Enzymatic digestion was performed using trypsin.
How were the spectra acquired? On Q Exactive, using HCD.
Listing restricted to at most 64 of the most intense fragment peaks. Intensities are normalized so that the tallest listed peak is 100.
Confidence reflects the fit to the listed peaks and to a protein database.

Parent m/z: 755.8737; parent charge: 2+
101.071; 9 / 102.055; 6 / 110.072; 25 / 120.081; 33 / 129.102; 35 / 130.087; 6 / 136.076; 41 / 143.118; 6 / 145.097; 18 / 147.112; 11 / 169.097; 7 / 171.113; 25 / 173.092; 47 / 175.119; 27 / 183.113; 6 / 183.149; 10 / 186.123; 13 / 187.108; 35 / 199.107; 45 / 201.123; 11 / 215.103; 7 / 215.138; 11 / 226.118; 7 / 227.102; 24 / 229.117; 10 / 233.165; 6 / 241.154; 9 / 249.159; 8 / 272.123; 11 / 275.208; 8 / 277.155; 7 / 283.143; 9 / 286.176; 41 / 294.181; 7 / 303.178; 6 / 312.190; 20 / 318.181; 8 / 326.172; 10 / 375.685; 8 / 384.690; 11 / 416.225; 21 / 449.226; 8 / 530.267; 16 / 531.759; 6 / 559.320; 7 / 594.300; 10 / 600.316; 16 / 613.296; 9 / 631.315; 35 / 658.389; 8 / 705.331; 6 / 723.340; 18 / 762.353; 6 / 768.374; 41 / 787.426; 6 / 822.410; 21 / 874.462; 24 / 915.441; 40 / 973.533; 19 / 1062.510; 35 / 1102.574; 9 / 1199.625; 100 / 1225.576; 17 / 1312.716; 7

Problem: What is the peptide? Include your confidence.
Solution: TALYFFHTNPSGR
Estimated probability: 0.99

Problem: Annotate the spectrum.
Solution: 110.07 [Imm-H], 120.08 [Imm-F], 136.08 [Imm-Y], 145.10 [a2], 173.09 [b2], 175.12 [y1], 249.16 [int LY-28], 277.16 [int LY], 286.18 [b3], 375.69 [y7-18^2+], 384.69 [y7^2+], 416.23 [y4], 530.27 [y5], 531.76 [y9^2+], 613.30 [y10^2+], 631.32 [y6], 768.37 [y7], 915.44 [y8], 1062.51 [y9], 1225.58 [y10]

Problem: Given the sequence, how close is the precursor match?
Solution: Calculated m/z 755.8755 implies an error of -2.4 ppm.

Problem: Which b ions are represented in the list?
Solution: b2 and b3.

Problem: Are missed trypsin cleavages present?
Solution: None were missed.